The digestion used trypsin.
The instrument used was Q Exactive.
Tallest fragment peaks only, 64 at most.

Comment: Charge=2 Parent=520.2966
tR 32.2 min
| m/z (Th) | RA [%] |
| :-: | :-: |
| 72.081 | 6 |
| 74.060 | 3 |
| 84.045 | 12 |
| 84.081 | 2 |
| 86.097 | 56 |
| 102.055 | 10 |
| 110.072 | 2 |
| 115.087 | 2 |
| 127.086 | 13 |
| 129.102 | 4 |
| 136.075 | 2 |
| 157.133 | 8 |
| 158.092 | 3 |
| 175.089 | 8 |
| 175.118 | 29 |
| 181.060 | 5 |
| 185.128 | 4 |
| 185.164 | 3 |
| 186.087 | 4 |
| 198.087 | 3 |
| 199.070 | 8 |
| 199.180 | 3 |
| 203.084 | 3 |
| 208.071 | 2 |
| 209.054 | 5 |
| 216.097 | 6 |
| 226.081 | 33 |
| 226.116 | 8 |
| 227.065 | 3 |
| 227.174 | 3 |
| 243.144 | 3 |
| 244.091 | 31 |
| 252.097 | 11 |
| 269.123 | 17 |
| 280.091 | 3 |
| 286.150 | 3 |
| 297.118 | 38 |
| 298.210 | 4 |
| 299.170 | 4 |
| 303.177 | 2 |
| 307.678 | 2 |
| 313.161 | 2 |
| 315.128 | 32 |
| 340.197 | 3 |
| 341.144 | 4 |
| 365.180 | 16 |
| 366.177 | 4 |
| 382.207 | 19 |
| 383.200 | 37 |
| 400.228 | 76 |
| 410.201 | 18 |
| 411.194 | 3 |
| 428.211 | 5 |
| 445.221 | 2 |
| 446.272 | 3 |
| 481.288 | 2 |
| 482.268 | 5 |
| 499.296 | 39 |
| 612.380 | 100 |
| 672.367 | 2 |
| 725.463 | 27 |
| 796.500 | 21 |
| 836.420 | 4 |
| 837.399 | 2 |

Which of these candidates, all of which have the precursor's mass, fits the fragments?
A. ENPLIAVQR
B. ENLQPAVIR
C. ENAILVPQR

Which one? C, ENAILVPQR. The number of matched b and y ions is 5 for A, 3 for B and 10 for C.

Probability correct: 0.99
Peaks accounted for: y1 (175.118), y2 (303.177), y3 (400.228), y4 (499.296), y5 (612.380), y6 (725.463), y7 (796.500), b2 (244.091), b3 (315.128), b4 (428.211), y1-NH3 (158.092), y2-NH3 (286.150), y3-NH3 (383.200), y4-H2O (481.288), y4-NH3 (482.268), b2-H2O (226.081), b2-NH3 (227.065), b3-H2O (297.118), b4-H2O (410.201), a1 (102.055), a2 (216.097), int AI-CO (157.133), int AI (185.128), int NA (186.087), int IL-CO (199.180), int PQ (226.116), int IL (227.174), int AIL (298.210), int NAI (299.170), V immonium (72.081), E-H2O immonium (84.045), L/I immonium (86.097)